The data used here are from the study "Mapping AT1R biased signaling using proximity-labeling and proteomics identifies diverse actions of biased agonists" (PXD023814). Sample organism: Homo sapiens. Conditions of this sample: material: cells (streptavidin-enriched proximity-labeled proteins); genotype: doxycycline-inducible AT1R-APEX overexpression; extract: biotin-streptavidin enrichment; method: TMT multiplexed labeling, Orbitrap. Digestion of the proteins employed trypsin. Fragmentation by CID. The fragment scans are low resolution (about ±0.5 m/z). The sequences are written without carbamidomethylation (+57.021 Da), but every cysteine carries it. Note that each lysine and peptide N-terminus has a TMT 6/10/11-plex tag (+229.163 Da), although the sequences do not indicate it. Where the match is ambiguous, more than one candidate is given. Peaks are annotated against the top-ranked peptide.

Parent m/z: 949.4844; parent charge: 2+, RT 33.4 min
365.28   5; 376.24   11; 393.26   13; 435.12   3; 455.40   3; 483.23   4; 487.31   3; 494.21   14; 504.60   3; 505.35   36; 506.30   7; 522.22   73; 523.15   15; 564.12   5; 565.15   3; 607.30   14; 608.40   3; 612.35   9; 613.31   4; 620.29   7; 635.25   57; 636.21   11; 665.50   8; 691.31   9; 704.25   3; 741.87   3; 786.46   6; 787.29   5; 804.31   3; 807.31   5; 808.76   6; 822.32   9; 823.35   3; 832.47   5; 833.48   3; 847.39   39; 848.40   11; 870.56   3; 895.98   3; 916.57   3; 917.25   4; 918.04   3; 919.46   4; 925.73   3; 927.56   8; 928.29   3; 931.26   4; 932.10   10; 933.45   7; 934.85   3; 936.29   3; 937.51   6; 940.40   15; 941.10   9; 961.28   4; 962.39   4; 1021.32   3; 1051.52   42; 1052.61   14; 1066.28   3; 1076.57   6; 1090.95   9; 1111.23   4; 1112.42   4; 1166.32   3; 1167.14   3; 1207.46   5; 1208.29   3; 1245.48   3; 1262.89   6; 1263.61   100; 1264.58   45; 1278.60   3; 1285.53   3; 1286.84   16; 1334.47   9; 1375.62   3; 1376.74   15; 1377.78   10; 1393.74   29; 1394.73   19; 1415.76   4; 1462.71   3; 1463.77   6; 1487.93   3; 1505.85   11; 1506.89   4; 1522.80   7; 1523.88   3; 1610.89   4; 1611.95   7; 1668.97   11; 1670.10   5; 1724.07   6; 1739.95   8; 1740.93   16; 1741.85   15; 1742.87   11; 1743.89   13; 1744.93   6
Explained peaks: 365.28 -> a1, 376.24 -> y1, 393.26 -> b1, 487.31 -> y2-H2O, 494.21 -> a2, 505.35 -> y2, 506.30 -> y2 isotope, 522.22 -> b2, 523.15 -> b2 isotope, 607.30 -> a3, 620.29 -> y3, 635.25 -> b3, 636.21 -> b3 isotope, 691.31 -> y4, 822.32 -> y5, 823.35 -> y5 isotope, 847.39 -> b5, 848.40 -> b5 isotope, 933.45 -> y6-NH3, 940.40 -> prec-H2O++, 1051.52 -> y7, 1052.61 -> y7 isotope, 1076.57 -> b7, 1207.46 -> b8, 1208.29 -> b8 isotope, 1263.61 -> y9, 1264.58 -> y9 isotope, 1278.60 -> b9, 1375.62 -> b10-H2O, 1376.74 -> y10, 1377.78 -> y10 isotope, 1393.74 -> b10, 1394.73 -> b10 isotope, 1505.85 -> y11, 1506.89 -> y11 isotope, 1522.80 -> b11, 1523.88 -> b11 isotope
Peptide candidates:
1) YEIPDTQMADEK 99%
Mass error: -0.1 ppm | Explained intensity: 66% | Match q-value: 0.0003 | Protein's organism: Homo sapiens | Precursor neutral mass: 1896.954 Da | Order taken from the database: P4-D5, T6-Q7